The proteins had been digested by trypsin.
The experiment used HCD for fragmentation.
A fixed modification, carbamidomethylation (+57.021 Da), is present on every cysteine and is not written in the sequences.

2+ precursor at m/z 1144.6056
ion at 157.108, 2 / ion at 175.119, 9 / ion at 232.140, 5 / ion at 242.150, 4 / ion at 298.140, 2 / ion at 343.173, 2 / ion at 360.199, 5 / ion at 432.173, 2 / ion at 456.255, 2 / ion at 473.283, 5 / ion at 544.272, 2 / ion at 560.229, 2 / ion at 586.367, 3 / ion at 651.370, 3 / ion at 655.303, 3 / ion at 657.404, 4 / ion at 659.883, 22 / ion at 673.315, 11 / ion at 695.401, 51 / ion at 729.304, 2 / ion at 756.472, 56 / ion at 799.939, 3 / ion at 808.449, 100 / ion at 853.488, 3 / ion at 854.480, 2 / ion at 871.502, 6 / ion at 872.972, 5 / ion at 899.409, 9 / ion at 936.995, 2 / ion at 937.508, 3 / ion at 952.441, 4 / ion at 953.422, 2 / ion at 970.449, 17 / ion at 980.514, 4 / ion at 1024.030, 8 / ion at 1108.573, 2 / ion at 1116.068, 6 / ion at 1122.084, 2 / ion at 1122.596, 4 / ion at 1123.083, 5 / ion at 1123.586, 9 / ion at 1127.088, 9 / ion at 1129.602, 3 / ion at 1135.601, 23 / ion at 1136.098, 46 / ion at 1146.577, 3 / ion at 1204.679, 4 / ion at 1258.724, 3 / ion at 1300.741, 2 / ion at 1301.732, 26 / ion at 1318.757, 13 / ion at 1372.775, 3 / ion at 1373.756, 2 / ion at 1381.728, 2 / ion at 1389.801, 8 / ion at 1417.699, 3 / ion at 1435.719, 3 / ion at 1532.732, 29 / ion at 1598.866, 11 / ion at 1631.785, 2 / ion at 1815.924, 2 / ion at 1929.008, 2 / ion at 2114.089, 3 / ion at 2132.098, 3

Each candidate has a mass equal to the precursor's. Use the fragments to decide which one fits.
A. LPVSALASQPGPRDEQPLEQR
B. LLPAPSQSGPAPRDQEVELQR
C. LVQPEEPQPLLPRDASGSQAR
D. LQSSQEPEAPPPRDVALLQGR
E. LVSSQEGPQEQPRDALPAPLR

D; LQSSQEPEAPPPRDVALLQGR.

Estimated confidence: 0.99
Interpreted peaks:
mz,ion
157.108,y1-18
175.119,y1
232.140,y2
242.150,b2
298.140,internal-PEA
343.173,y3-17
360.199,y3
432.173,internal-SSQE
456.255,y4-17
473.283,y4
544.272,b5
586.367,y5
651.370,y12-17^2+
655.303,b6-18
657.404,y6
659.883,y12^2+
673.315,b6
695.401,y13^2+
756.472,y7
799.939,y15-17^2+
808.449,y15^2+
853.488,y8-18
854.480,y8-17
871.502,y8
872.972,y16^2+
899.409,b8
936.995,y17^2+
952.441,b9-18
953.422,b9-17
970.449,b9
980.514,y18^2+
1024.030,y19^2+
1135.601,p-18^2+
1136.098,p-17^2+
1204.679,y11-17
1300.741,y12-18
1301.732,y12-17
1318.757,y12
1372.775,y13-17
1389.801,y13
1417.699,b13
1532.732,b14
1598.866,y15-17
1815.924,b17
1929.008,b18
2114.089,b20